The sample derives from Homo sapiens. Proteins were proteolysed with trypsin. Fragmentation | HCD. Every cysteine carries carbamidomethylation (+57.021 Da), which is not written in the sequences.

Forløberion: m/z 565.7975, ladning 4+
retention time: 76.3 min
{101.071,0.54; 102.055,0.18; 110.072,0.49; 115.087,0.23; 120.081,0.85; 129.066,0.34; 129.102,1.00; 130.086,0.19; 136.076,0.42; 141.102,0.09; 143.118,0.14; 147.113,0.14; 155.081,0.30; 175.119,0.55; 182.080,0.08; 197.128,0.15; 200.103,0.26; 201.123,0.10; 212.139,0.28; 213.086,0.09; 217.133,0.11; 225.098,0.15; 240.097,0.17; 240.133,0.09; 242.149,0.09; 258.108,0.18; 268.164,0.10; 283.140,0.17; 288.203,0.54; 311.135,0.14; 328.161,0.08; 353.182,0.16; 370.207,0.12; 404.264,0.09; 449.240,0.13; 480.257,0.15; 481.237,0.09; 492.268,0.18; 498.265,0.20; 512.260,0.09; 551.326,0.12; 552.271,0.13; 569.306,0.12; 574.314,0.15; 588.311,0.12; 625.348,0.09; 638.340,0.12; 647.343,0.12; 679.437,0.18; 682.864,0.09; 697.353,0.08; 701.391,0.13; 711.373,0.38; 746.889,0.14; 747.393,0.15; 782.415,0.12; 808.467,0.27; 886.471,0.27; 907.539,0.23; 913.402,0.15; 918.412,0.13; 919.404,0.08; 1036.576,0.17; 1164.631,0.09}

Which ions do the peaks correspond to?
y1 at 175.119, y3 at 404.264, y4 at 551.326, y5 at 679.437, y6 at 808.467, y7 at 907.539, y8 at 1036.576, y9 at 1164.631, y10^2+ at 647.343, y11^2+ at 682.864, y12^2+ at 711.373, y13^2+ at 746.889, y14^2+ at 782.415, y16^3+ at 588.311, b2 at 242.149, b3 at 370.207, b4 at 498.265, b5 at 569.306, b6 at 697.353, y9-NH3^2+ at 574.314, y10-H2O^2+ at 638.340, b3-NH3 at 353.182, b4-H2O at 480.257, b4-NH3 at 481.237, b5-NH3 at 552.271, a1 at 101.071, AG internal at 129.066, QA internal at 200.103, EQ-H2O internal at 240.097, EQ internal at 258.108, QQA internal at 328.161, Imm-E at 102.055, Imm-F at 120.081, y13^2+ 13C at 747.393

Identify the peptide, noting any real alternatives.
QLQQAQAAGAEQEVEKFTKR
Chance of being right: 0.99

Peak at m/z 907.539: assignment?
m/z 907.539 is y7: the last 7 residues (VEKFTKR), charge 1+.

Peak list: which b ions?
b2, b3, b4, b5 and b6.

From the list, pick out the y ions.
y1, y3, y4, y5, y6, y7, y8, y9, y10, y11, y12, y13, y14 and y16.